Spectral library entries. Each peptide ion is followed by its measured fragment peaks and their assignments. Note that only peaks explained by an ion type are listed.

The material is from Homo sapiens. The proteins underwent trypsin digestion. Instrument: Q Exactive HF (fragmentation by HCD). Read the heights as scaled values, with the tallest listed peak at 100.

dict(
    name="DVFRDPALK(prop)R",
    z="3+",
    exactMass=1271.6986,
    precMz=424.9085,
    mz=np.array([120.081, 529.810, 187.108, 472.325, 640.416, 175.120, 419.204, 633.300, 359.242, 543.363, 215.103, 456.275, 342.213, 755.444, 112.087]),
    relInt=np.array([100, 95, 70, 29, 20, 18, 16, 14, 11, 8, 7, 5, 5, 4, 3]),
    assignment=["imm(F)", "y8^2", "a2", "y3", "y5", "y1", "FRD internal", "b5", "y2", "y4", "b2", "y7^2", "y2-NH3", "y6", "imm(R-NH3)"]
)
Estimated confidence: 90%

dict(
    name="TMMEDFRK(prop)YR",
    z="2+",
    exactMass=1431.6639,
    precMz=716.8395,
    mz=np.array([413.241, 205.101, 233.096, 175.119, 1183.556, 1052.521, 923.473, 708.329, 470.753, 707.839, 522.303, 104.053, 808.452, 600.796, 666.315, 1258.562, 112.087, 661.377, 592.281, 136.076, 1230.572, 261.091, 338.183, 120.081, 376.116, 404.728, 364.136, 462.239, 157.110, 158.092, 825.478, 102.056, 911.366]),
    relInt=np.array([100, 39, 36, 33, 32, 24, 18, 14, 13, 11, 10, 10, 10, 7, 7, 6, 6, 6, 6, 5, 5, 5, 5, 4, 4, 4, 4, 3, 3, 3, 3, 3, 3]),
    assignment=["y5^2", "a2", "b2", "y1", "y8-NH3", "y7-NH3", "y6-NH3", "precursor-NH3^2", "y6^2", "precursor-H2O^2", "y3", "imm(M)", "y5-NH3", "y8^2", "y9^2", "b9", "imm(R-NH3)", "y4-NH3", "y8-NH3^2", "imm(Y)", "a9", "ME internal", "y2", "imm(F)", "MED internal", "y5-NH3^2", "b3", "y6-NH3^2", "y1-H2O", "y1-NH3", "y5", "imm(E)", "b7"]
)
Estimated confidence: 90%